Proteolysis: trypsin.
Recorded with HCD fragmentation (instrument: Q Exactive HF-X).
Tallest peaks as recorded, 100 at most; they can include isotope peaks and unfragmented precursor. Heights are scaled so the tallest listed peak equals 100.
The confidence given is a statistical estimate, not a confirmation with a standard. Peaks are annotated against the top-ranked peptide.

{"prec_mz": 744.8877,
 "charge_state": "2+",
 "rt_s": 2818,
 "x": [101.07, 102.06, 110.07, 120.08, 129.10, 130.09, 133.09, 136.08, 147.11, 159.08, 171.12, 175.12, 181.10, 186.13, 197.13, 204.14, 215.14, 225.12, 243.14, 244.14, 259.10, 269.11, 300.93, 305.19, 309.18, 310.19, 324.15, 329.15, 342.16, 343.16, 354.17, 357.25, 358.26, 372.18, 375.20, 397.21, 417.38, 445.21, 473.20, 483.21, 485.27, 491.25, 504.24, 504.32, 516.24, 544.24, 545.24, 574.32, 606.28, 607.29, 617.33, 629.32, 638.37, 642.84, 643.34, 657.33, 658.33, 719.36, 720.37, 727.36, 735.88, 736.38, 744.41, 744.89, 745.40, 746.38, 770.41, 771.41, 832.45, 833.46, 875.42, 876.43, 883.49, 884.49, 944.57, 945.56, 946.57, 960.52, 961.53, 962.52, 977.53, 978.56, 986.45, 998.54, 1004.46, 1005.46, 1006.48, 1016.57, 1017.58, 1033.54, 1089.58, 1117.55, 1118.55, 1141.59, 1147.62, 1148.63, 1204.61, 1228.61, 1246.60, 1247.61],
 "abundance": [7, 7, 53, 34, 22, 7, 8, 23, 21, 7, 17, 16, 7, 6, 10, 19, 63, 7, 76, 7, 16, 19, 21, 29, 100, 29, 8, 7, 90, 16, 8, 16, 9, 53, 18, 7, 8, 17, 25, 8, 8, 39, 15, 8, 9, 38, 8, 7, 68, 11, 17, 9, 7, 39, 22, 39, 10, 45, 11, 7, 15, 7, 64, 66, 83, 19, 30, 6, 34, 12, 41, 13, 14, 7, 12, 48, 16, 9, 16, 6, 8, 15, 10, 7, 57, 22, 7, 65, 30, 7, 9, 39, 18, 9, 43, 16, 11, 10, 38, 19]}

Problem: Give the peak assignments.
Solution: 102.06 imm E | 110.07 imm H | 120.08 imm F | 129.10 y_1-H2O | 130.09 y_1-NH3 | 147.11 y_1 | 159.08 int(TG) | 186.13 y_2-H2O | 204.14 y_2 | 269.11 int(HM) | 305.19 y_3 | 324.15 b_3-H2O | 342.16 b_3 | 343.16 b_3+i | 445.21 a_4 | 473.20 b_4 | 491.25 y_5 | 516.24 a_5 | 544.24 b_5 | 545.24 b_5+i | 606.28 y_6 | 607.29 y_6+i | 642.84 y_12(2+) | 643.34 y_12(2+)+i | 657.33 b_6 | 658.33 b_6+i | 719.36 y_7 | 735.88 p-H2O(2+) | 736.38 p-H2O(2+)+i | 744.89 p(2+) | 770.41 b_7 | 771.41 b_7+i | 832.45 y_8 | 833.46 y_8+i | 1016.57 y_10 | 1017.58 y_10+i | 1147.62 y_11

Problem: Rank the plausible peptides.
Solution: FGHMALIIN(deam)GETGK
Reliability: 0.99
Other possibilities: none close

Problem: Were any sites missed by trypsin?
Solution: No missed cleavages.

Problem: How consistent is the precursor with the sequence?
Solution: A theoretical m/z of 744.8794 puts the error at +11.1 ppm.